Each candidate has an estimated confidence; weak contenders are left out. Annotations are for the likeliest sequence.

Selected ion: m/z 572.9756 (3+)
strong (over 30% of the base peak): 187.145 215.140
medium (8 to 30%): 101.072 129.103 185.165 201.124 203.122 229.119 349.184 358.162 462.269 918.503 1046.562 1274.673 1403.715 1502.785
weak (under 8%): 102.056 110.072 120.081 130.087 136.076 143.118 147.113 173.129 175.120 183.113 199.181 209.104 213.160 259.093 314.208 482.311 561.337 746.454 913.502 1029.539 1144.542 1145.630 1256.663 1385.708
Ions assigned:
187.15 → a2
215.14 → b2
1502.79 → y13
229.12 → internal VE
201.12 → internal IS
185.17 → internal IV-28
1046.56 → y9
358.16 → internal VEE
1274.67 → y11
918.50 → y8
349.18 → y3
1403.72 → y12
101.07 → imm. Q
462.27 → y4
561.34 → y5
1145.63 → y10
175.12 → y1
746.45 → y7
213.16 → internal IV
259.09 → internal EE
1385.71 → y12-18
314.21 → b3
102.06 → imm. E
1256.66 → y11-18
1029.54 → y9-17
183.11 → internal IS-18
173.13 → internal IS-28
Candidate sequences: {"TIVEEVQD(cam)GKVISSR": 0.45, "TIVEEVQDGK(cam)VISSR": 0.30}
The site of the modification is ambiguous.
Precursor neutral mass: 1715.905 Da

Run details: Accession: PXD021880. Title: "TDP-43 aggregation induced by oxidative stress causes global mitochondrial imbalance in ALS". The analysed material came from Mus musculus. Tryptic digests of cells analysed on EASY-nLC 1000 coupled to Q Exactive HF, positive nanoESI, data-dependent top-20 HCD, MS1 120000 resolution, m/z 300-1800; searched with MaxQuant/Andromeda. The protease used was trypsin. The spectra were recorded on Q Exactive HF. Peaks come from MaxQuant's processed lists, in which most multiply charged fragments are given as 1+.